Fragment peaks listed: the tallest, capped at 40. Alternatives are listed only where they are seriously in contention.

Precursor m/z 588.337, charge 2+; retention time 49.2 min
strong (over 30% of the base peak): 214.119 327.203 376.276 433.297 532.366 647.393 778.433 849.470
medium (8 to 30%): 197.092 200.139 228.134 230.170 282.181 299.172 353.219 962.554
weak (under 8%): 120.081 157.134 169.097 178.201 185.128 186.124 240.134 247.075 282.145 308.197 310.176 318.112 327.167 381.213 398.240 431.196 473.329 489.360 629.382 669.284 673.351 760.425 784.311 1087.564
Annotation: 157.13 [int LA-CO], 185.13 [int LA], 186.12 [a2], 197.09 [b2-NH3], 200.14 [int NL-CO], 214.12 [b2], 228.13 [int NL], 230.17 [cleaved tag], 247.08 [int MD], 299.17 [int NLA], 310.18 [b3-NH3], 318.11 [int AMD], 327.20 [b3], 376.28 [y1], 381.21 [b4-NH3], 398.24 [b4], 431.20 [int LAMD], 433.30 [y2], 532.37 [y3], 629.38 [y4-H2O], 647.39 [y4], 760.43 [y5-H2O], 778.43 [y5], 849.47 [y6], 962.55 [y7]
Match: VNLAMDVGK[+229.1629] 99%
PTMs: a TMT 6/10/11-plex tag on K9 | Monoisotopic mass: 1174.6583 Da | Organism: Mus musculus

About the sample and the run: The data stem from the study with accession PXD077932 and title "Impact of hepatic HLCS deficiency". The sample comes from Mus musculus. Sample conditions: run type: fraction series; material: liver; genotype: Hlcs floxed; time: 24 h fasted; tmt mix: eGFP-injected control and iCre-injected Hlcs liver knockout; fraction: 14. Protein cleavage by trypsin. The fragmentation method was HCD, and the measurements were made on Orbitrap Fusion Lumos.